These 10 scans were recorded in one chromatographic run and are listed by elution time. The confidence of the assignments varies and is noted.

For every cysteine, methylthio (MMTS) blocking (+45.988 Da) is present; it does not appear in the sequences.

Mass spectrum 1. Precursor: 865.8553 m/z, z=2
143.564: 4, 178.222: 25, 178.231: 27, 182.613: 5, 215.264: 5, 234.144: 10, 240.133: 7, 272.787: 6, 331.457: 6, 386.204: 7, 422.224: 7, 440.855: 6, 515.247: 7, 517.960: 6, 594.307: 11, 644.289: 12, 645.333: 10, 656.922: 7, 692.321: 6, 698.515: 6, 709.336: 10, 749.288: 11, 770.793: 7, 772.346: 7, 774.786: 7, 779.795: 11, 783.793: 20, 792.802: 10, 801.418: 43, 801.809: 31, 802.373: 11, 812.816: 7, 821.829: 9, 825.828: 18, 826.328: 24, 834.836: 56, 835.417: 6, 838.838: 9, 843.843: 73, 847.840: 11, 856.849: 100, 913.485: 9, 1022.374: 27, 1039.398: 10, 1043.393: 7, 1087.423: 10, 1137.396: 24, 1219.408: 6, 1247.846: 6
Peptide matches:
* KQEEEPQDDTASTSK with a calcium ion in place of two protons (+37.947 Da); the site is not settled	90%
Organism: Mus musculus
Peak labels:
mz,ion
234.144,y2 +SK
422.224,y4 +ST
594.307,y6 +TA
709.336,y7 +D
1087.423,y10 +PQD(ca)
801.809,y14^2
386.204,b3 +KQE
515.247,b4 +E
644.289,b5 +E
1022.374,b8 +PQD(ca)
1137.396,b9 +D
749.288,b13^2
792.802,b14^2 +S
240.133,b2-17
783.793,b14-18^2
856.849,p-18^2

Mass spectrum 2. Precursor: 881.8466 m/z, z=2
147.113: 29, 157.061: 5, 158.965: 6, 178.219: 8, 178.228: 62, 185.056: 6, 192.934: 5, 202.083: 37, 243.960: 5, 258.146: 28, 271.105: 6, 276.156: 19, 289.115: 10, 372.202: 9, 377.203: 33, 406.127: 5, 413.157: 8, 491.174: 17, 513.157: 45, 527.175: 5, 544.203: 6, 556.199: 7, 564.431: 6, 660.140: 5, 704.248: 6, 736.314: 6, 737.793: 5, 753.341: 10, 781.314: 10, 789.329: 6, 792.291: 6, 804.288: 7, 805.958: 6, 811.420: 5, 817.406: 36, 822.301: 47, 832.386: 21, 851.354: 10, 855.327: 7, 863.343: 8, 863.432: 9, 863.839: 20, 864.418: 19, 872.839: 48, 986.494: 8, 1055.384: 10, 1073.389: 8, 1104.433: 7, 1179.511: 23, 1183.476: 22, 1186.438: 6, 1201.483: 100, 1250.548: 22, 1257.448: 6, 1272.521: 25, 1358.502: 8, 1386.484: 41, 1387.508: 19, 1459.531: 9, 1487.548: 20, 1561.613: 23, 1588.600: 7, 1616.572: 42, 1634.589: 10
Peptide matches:
* SNSSDAPGEESSSETEK with a sodium ion in place of a proton (+21.982 Da); the site is not settled	90%
Organism: Mus musculus
Peak labels:
mz,ion
147.113,y1 +K
276.156,y2 +E
377.203,y3 +T
789.329,y7
1104.433,y10 +GEE
1201.483,y11 +P
1272.521,y12 +A
737.793,y14^2 +SD
1561.613,y15 +S
781.314,y15^2
202.083,b2 +SN
289.115,b3 +S
491.174,b5 +SD
1386.484,b14
1487.548,b15 +T
1616.572,b16 +E
258.146,y2-18
1183.476,y11-18
185.056,b2-17
271.105,b3-18
544.203,b6-18
1358.502,a14
872.839,p-18^2

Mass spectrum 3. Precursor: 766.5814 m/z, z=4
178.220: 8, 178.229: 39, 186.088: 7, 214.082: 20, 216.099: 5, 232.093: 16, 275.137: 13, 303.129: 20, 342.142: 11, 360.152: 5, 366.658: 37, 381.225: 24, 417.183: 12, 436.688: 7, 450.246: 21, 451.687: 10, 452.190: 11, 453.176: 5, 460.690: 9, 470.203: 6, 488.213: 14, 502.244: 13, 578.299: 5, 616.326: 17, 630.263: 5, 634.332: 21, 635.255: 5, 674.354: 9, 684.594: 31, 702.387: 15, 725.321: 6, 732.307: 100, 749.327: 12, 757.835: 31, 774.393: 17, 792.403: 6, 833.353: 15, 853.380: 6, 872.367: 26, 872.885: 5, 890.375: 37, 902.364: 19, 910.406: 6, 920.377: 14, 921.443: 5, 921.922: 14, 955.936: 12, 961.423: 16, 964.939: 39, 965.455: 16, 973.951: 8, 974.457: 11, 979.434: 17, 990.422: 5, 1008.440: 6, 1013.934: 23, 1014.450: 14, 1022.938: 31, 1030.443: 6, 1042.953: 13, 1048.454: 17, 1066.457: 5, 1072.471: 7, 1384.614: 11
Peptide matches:
* SSGAGQGSSNSVSDTGAHGVQGSSAGTPSS(ph)PHK	95%
Organism: Mus musculus
Stretches of unproven order: S1-G3, G7-N10, T15-V20, Q21-G22, S29-S30, P31-K33
Peak labels:
mz,ion
381.225,y3 +PHK
635.255,y5 +SS(ph)
732.307,y6 +P
366.658,y6^2
417.183,y7^2 +T
890.375,y8 +G
961.423,y9 +A
1048.454,y10 +S
921.922,y19^2
979.434,y20^2 +D
1022.938,y21^2 +S
1072.471,y22^2 +V
232.093,b3 +SSG
303.129,b4 +A
360.152,b5 +G
488.213,b6 +Q
833.353,b10
920.377,b11 +S
872.367,b20^2
964.939,b22^2 +QG
1008.440,b23^2 +S
450.246,y4-98
634.332,y6-98
792.403,y8-98
436.688,y8-18^2
1030.443,y10-18
973.951,y21-98^2
1013.934,y21-18^2
214.082,b3-18
342.142,b5-18
470.203,b6-18
902.364,b11-18
1042.953,b24-18^2
275.137,a4
186.088,int. GQ
216.099,int. SGA
974.457,y21-98^2+i

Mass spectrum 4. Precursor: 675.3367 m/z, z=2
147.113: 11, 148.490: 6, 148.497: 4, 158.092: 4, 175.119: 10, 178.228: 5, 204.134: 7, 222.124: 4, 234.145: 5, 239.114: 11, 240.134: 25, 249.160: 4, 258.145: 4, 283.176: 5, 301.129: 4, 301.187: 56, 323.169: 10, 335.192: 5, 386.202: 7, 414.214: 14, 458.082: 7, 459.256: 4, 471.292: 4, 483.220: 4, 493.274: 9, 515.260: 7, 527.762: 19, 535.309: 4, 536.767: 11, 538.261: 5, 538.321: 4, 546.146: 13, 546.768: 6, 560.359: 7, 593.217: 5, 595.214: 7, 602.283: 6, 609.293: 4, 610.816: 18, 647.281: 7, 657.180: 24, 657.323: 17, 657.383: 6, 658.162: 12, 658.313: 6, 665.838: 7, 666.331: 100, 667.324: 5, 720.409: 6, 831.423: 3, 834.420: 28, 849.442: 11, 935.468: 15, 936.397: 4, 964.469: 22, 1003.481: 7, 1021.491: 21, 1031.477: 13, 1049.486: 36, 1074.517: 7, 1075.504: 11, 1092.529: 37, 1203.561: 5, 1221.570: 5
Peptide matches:
* EKQDEQVGLPGK and a sodium ion in place of a proton (+21.982 Da), position not fixed by the fragments	90%
Organism: Mus musculus
Peak labels:
mz,ion
147.113,y1 +K
204.134,y2 +G
301.187,y3 +P
471.292,y5 +GL
849.442,y8 +E(na)QV
964.469,y9 +D
1092.529,y10 +Q
546.768,y10^2
610.816,y11^2 +K
258.145,b2 +EK
386.202,b3 +Q
936.397,b8
1049.486,b9 +L
1203.561,b11 +PG
602.283,b11^2
283.176,y3-18
1074.517,y10-18
1075.504,y10-17
240.134,b2-18
483.220,b4-18
1031.477,b9-18
1021.491,a9
666.331,p-18^2

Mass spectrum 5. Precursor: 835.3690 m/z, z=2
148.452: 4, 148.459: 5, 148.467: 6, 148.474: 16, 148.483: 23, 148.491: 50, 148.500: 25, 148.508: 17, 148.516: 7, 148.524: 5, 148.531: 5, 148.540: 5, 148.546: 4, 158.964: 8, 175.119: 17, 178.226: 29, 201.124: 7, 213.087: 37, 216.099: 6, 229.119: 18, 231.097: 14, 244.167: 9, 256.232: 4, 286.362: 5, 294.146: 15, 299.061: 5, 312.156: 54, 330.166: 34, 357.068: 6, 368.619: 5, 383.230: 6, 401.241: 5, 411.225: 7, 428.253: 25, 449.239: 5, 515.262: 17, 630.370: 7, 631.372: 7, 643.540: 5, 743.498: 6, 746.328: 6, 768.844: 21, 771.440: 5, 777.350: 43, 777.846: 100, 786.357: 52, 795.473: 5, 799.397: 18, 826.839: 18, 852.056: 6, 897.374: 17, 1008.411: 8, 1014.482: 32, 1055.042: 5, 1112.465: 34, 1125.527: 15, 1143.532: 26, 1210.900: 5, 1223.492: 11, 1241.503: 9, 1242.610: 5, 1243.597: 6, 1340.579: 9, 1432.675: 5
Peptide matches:
* ETVVESQSSQS(ph)PSPK	75%
* ETVVESQSS(ph)QSPSPK	10%
* ETVVESQS(ph)SQSPSPK	10%
Localization is not certain.
Organism: Mus musculus
Peak labels for the leading candidate:
mz,ion
244.167,y2 +PK
428.253,y4 +PS
897.374,y8
1112.465,y10 +SQ
1241.503,y11 +E
1340.579,y12 +V
231.097,b2 +ET
330.166,b3 +V
799.397,y8-98
1008.411,y9-17
1014.482,y10-98
1143.532,y11-98
1223.492,y11-18
1242.610,y12-98
213.087,b2-18
312.156,b3-18
411.225,b4-18

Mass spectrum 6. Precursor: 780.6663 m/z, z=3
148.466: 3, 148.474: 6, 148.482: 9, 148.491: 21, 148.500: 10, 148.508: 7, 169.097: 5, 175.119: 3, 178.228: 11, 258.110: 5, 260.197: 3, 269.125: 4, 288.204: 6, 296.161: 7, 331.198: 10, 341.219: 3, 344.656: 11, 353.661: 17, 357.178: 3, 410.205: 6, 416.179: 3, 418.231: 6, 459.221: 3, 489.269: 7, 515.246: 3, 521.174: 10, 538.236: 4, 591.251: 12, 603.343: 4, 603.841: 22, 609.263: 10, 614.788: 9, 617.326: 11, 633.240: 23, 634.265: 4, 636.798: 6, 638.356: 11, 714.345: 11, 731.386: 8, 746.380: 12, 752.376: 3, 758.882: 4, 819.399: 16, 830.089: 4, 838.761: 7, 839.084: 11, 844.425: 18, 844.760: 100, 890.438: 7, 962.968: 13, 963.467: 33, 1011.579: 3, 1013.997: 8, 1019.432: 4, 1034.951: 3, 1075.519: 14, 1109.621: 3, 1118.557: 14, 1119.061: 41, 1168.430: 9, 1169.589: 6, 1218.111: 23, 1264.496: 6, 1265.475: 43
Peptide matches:
* HEAPSSPLAGQPCGDDQN(deam)ASPSK	65%
* HEAPSSPLAGQPCGDDQ(deam)NASPSK	20%
* something unlisted	15%
Localization is not certain.
Organism: Mus musculus
Peak labels for the leading candidate:
mz,ion
331.198,y3 +PSK
418.231,y4 +S
489.269,y5 +A
1019.432,y10
1168.430,y11 +C
1265.475,y12 +P
633.240,y12^2
609.263,b6
353.661,b7^2 +P
819.399,b8 +L
410.205,b8^2
890.438,b9 +A
1075.519,b11 +GQ
714.345,y7-18
591.251,b6-18
344.656,b7-18^2

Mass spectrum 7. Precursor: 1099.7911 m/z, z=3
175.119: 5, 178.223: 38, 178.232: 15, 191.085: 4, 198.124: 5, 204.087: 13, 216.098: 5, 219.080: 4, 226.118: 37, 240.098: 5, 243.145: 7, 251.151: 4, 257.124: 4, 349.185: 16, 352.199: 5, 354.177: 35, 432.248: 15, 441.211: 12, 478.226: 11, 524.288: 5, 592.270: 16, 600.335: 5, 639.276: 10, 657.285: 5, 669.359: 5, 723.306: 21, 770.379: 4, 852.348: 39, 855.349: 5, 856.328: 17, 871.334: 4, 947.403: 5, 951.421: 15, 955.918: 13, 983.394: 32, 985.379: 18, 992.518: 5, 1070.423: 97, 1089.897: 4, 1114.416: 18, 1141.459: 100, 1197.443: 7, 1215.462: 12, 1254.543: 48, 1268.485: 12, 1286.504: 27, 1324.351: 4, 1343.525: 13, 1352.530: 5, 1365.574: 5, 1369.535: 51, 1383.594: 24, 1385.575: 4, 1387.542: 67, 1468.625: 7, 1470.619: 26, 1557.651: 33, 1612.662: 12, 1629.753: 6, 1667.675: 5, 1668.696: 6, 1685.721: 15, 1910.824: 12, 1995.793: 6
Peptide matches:
* SMAN(deam)EANHEETATPQQSSELASMEMNESSR	50%
* SMANEAN(deam)HEETATPQQSSELASMEMNESSR	45%
Localization is not certain.
Organism: Mus musculus
Peak labels for the leading candidate:
mz,ion
175.119,y1 +R
349.185,y3 +SS
478.226,y4 +E
592.270,y5 +N
723.306,y6 +M
852.348,y7 +E
983.394,y8 +M
1070.423,y9 +S
1141.459,y10 +A
1254.543,y11 +L
1383.594,y12 +E
1470.619,y13 +S
1557.651,y14 +S
1685.721,y15 +Q
1910.824,y17 +PQ
955.918,y17^2
219.080,b2 +SM
856.328,b8
985.379,b9 +E
1114.416,b10 +E
1215.462,b11 +T
1286.504,b12 +A
1387.542,b13 +T
1612.662,b15 +PQ
1365.574,y12-18
1668.696,y15-17
947.403,y17-17^2
1197.443,b11-18
1268.485,b12-18
1369.535,b13-18
191.085,a2
198.124,int. PQ-28
216.098,int. QS
226.118,int. PQ
257.124,int. QQ
354.177,int. PQQ
441.211,int. PQQS
657.285,int. PQQSSE

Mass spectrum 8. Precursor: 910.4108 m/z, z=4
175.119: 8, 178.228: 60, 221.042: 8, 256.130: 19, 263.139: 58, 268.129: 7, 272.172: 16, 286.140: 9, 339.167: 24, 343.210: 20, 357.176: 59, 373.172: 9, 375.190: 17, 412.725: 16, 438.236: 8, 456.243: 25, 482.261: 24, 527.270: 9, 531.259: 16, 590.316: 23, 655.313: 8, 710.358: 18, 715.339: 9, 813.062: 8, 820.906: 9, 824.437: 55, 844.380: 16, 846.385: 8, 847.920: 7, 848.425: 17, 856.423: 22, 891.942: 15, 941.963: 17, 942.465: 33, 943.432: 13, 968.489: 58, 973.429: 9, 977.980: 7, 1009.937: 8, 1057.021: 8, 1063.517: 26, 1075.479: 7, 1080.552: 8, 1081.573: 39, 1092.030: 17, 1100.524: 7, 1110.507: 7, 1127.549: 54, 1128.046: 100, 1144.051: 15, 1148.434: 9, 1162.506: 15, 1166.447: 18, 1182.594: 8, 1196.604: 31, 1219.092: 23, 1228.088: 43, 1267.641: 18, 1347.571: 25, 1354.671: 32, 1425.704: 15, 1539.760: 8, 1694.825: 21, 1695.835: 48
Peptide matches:
* ACTN(deam)GSGSLGSTTPASSGTATAATNASADLGSPSLQHSR	90%
Organism: Mus musculus
Stretches of unproven order: A1-C2, T3-T13, P14-A15, G18-T19, P33-L35, Q36-S38
Peak labels:
mz,ion
175.119,y1 +R
527.270,y4 +QHS
824.437,y7 +PSL
412.725,y7^2
456.243,y8^2 +S
968.489,y9 +G
1081.573,y10 +L
1196.604,y11 +D
1267.641,y12 +A
1354.671,y13 +S
1425.704,y14 +A
1539.760,y15 +N
820.906,y16^2 +T
856.423,y17^2 +A
891.942,y18^2 +A
942.465,y19^2 +T
977.980,y20^2 +A
1057.021,y22^2 +GT
1100.524,y23^2 +S
1144.051,y24^2 +S
1228.088,y26^2 +PA
221.042,b2 +AC
710.358,y6-17
1694.825,y17-17
847.920,y17-17^2
1092.030,y23-17^2
1219.092,y26-18^2
1166.447,b13-18
256.130,int. PAS
286.140,int. DLG
357.176,int. TPAS
373.172,int. DLGS

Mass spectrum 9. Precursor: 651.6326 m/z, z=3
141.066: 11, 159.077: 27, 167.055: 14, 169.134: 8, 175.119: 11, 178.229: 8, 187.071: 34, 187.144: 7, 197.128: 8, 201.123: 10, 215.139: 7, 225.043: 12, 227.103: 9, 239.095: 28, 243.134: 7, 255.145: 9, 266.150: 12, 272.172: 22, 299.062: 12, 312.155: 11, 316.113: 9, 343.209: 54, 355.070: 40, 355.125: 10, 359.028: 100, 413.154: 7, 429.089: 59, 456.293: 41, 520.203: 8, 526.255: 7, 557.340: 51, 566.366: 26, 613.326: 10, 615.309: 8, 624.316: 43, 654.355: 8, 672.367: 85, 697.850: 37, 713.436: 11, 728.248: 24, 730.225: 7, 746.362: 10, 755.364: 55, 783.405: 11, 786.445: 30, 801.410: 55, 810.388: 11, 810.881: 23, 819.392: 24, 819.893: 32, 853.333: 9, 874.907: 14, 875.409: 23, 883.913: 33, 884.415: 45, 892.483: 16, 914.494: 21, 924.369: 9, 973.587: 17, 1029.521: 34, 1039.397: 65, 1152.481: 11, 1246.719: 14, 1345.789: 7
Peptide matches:
* GEEQDFPVDLEDTIAPR plus a sodium ion in place of a proton (+21.982 Da), site not determined	90%
Organism: Mus musculus
Peak labels:
mz,ion
175.119,y1 +R
272.172,y2 +P
343.209,y3 +A
456.293,y4 +I
557.340,y5 +T
672.367,y6 +D
801.410,y7 +E
914.494,y8 +L
1029.521,y9 +D
613.326,y11^2 +PV
755.364,y13^2 +D(na)F
819.392,y14^2 +Q
883.913,y15^2 +E
187.071,b2 +GE
316.113,b3 +E
728.248,b6 +QD(na)F
924.369,b8 +PV
1039.397,b9 +D
1152.481,b10 +L
255.145,y2-17
654.355,y6-18
783.405,y7-18
746.362,y13-18^2
810.388,y14-18^2
810.881,y14-17^2
874.907,y15-18^2
159.077,a2
169.134,int. PV-28
187.144,int. TI-28
197.128,int. PV
215.139,int. TI
243.134,int. LE
312.155,int. PVD
819.893,y14^2+i
875.409,y15-18^2+i
884.415,y15^2+i

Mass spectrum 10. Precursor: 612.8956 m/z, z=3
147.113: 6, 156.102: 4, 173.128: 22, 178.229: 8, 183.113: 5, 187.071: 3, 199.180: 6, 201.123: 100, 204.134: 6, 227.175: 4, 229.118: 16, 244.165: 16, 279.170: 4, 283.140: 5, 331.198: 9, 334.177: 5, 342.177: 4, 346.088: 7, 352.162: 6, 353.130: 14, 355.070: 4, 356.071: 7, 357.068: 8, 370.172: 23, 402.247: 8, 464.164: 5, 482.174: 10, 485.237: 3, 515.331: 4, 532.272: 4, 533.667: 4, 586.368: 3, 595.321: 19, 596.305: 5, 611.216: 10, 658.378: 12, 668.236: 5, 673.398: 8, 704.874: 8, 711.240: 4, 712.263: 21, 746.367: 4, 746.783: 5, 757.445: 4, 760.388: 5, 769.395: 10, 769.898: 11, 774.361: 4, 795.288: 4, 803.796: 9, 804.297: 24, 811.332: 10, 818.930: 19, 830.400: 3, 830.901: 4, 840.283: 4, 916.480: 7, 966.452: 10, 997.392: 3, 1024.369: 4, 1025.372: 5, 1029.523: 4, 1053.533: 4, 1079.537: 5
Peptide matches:
* DIDDDLEGEVTEECGK and an aluminium ion in place of three protons (+23.958 Da), position not fixed by the fragments	90%
Organism: Mus musculus
Peak labels:
mz,ion
147.113,y1 +K
204.134,y2 +G
353.130,y3 +C
482.174,y4 +E
611.216,y5 +E
712.263,y6 +T
811.332,y7 +V
997.392,y9 +GE
229.118,b2 +DI
711.240,b6
840.283,b7 +E
464.164,y4-18
201.123,a2

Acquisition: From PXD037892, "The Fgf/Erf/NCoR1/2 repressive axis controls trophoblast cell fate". The biological source of the sample is Mus musculus. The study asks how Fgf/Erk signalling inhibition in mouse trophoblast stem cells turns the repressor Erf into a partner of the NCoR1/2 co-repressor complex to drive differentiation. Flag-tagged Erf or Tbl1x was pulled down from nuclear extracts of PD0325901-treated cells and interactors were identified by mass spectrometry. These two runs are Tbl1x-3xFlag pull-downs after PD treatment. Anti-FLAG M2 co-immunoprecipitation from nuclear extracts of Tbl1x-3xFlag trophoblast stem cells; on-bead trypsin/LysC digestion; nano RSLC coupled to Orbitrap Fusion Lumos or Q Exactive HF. The sample: strain: TSGFP trophoblast stem cell line; material: trophoblast stem cells; genotype: Tbl1x-3xFlag overexpression; treatment: PD0325901; dose: 3 µM; extract: anti-FLAG co-immunoprecipitation of nuclear extract, on-bead digest; method: Orbitrap Fusion Lumos. Cleaved with trypsin. Precursor fragmentation: HCD.